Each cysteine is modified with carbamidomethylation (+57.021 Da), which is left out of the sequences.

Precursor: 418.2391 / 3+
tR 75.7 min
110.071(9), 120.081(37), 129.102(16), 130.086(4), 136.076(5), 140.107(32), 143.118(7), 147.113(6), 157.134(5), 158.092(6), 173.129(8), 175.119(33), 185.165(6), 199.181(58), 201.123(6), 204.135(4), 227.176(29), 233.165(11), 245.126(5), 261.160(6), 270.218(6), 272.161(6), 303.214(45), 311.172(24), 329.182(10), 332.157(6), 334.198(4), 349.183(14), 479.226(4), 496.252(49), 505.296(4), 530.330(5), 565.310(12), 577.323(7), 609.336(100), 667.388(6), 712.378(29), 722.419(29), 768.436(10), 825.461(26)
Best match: VGSK(prop)LFFDKR, probability 90%
Modified residues: propionylation on K4
Monoisotopic mass: 1251.6976 Da
Error: -1.7 ppm
Explained intensity: 36%
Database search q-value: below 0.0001
Taxon: Homo sapiens
Assigned peaks:
110.071(9) = ?, 120.081(37) = imm. F, 129.102(16) = a(2), 130.086(4) = ?, 136.076(5) = ?, 140.107(32) = ?, 143.118(7) = ?, 147.113(6) = ?, 157.134(5) = ?, 158.092(6) = y(1)-NH3, 173.129(8) = ?, 175.119(33) = y(1), 185.165(6) = ?, 199.181(58) = ?, 201.123(6) = ?, 204.135(4) = ?, 227.176(29) = ?, 233.165(11) = ?, 245.126(5) = ?, 261.160(6) = ?, 270.218(6) = ?, 272.161(6) = ?, 303.214(45) = y(2), 311.172(24) = int GSK(prop)-H2O, 329.182(10) = int GSK(prop), 332.157(6) = ?, 334.198(4) = ?, 349.183(14) = ?, 479.226(4) = ?, 496.252(49) = ?, 505.296(4) = y(7)^2+, 530.330(5) = ?, 565.310(12) = y(4), 577.323(7) = y(9)^2+, 609.336(100) = ?, 667.388(6) = ?, 712.378(29) = y(5), 722.419(29) = ?, 768.436(10) = ?, 825.461(26) = y(6)

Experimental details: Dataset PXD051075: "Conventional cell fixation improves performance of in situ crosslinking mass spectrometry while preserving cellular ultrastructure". Organisms in this study: Escherichia coli and Homo sapiens. Recorded for this sample: strain: A549; material: cells; treatment: no fixation; dose: 1 mM labeling reagent; time: 30 min labeling; medium: Ham's F-12K with 10% FBS. Digestion enzyme: trypsin. Instrument used: Orbitrap Eclipse. Fragmentation used: HCD.